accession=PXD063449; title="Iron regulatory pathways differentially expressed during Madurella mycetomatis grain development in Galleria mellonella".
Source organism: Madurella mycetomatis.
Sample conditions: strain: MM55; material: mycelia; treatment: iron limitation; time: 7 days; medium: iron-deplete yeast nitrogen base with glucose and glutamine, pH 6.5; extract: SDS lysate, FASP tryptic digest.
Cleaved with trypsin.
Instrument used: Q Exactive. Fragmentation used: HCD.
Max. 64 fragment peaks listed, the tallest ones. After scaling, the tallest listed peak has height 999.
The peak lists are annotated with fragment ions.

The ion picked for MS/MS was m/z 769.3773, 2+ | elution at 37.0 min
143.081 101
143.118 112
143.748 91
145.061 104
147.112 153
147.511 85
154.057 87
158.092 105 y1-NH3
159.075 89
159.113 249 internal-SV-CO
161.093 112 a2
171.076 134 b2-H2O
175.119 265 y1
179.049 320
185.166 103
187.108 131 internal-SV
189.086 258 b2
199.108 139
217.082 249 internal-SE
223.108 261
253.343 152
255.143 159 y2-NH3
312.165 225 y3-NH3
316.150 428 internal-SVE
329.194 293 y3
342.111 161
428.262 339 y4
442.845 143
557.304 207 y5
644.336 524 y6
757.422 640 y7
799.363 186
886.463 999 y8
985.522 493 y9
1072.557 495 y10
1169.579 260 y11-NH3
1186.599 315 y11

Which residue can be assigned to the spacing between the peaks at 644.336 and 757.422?
Observed 113.086, residue mass 113.084, matched to leucine or isoleucine (L/I).

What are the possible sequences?
TSYNSVELSEVGPR
Match probability: 0.99

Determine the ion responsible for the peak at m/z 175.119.
Peak m/z 175.119 -> y1: the last residue (R), charge 1+.